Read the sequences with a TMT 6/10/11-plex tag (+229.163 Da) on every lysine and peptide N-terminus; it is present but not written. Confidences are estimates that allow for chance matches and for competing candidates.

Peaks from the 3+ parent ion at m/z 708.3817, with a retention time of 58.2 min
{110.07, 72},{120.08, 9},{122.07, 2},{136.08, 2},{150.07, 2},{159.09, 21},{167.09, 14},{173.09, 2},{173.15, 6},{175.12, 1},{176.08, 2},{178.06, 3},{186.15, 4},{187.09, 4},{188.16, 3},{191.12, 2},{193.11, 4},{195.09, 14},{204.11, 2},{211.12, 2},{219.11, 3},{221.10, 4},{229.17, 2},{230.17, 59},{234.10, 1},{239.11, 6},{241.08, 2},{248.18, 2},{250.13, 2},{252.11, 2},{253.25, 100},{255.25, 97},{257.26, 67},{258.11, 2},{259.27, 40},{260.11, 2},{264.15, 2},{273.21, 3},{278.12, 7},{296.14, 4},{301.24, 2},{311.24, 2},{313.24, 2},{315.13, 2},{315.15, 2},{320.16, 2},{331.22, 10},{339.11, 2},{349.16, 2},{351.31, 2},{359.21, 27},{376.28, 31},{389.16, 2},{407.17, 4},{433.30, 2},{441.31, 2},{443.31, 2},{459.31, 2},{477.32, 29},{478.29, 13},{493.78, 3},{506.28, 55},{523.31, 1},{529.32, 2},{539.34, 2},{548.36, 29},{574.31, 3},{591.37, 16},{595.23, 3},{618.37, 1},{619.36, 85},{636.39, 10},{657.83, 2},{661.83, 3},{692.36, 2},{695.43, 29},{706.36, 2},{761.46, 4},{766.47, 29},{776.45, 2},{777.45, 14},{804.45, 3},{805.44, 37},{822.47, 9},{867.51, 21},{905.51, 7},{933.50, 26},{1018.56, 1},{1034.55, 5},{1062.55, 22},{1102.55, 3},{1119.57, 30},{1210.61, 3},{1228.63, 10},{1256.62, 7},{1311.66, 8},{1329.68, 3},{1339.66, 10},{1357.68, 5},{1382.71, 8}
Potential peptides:
  EFLWQEGHTAFATK [confident]
Calculated mass: 2122.1253 Da; Mass error: -1.0 ppm; Matched intensity: 64%; Backbone bonds with an ion: 13 of 13; Precursor neutral mass: 2122.123 Da; Stretches of unproven order: none
Fragment ions:
y1	376.28
y2	477.32
y3	548.36
y4	695.43
y5	766.47
y6	867.51
b1	359.21
b2	506.28
b3	619.36
b4	805.44
b5	933.50
b6	1062.55
b7	1119.57
b8	1256.62
b9	1357.68
y2-18	459.31
y7-18^2+	493.78
b7-17	1102.55
b9-18	1339.66
a1	331.22
a2	478.29
a3	591.37
a4	777.45
a5	905.51
a6	1034.55
a8	1228.63
a9	1329.68
int GH-28	167.09
int TA	173.09
int AF-28	191.12
int GH	195.09
int HT-28	211.12
int AF	219.11
int HT-18	221.10
int HT	239.11
int QE	258.11
int GHT-18	278.12
int GHT	296.14
int QEG	315.13
int WQ	315.15
int TAF	320.16
imm(H)	110.07
imm(F)	120.08
imm(W)	159.09
tag ion	230.17

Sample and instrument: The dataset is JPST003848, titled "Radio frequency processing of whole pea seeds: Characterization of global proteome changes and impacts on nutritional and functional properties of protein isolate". The sample originates from Lathyrus oleraceus subsp. oleraceus. Conditions of this sample: material: seed protein isolate. Proteins were digested with trypsin. Data were collected on Q Exactive.